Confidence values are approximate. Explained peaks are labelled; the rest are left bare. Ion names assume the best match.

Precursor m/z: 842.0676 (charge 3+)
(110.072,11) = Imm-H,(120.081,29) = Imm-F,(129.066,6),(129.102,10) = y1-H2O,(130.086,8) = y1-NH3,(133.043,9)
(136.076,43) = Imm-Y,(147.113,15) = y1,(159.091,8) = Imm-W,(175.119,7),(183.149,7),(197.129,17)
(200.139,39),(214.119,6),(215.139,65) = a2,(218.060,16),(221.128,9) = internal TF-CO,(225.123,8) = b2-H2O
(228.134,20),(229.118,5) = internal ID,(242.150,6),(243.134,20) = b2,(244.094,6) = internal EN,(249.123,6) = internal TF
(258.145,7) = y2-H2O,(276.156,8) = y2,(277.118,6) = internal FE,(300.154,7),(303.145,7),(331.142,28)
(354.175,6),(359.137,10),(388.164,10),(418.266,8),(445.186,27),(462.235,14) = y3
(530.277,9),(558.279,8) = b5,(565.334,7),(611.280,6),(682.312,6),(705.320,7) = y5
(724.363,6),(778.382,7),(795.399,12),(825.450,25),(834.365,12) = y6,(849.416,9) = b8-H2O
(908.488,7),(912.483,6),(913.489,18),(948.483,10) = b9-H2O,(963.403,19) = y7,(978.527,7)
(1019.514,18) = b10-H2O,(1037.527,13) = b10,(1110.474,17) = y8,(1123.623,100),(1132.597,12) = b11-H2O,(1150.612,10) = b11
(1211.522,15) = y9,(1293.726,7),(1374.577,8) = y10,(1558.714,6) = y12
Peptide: EIIDSATHVALYTFEENEWEK
Match probability: 99%
Not ruled out: none in contention
Molecular formula: C114H166N26O39
Calculated mass: 2523.1805 Da
Intensity explained: 49%
Bonds covered: 13 of 20
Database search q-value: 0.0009
Precursor neutral mass: 2523.181 Da
Residues whose order the peaks leave open: E1-I2, I3-S5, A6-V9, N17-E18

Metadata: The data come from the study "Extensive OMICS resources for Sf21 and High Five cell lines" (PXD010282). The study's record names Spodoptera frugiperda and Trichoplusia ni. Sample details: strain: Sf21; material: cells; extract: tryptic peptides, high pH reversed-phase prefractionated; method: MaxQuant Andromeda peak list, HCD FTMS. The proteins underwent trypsin digestion. The software merged each recognised isotope cluster into one peak at charge 1.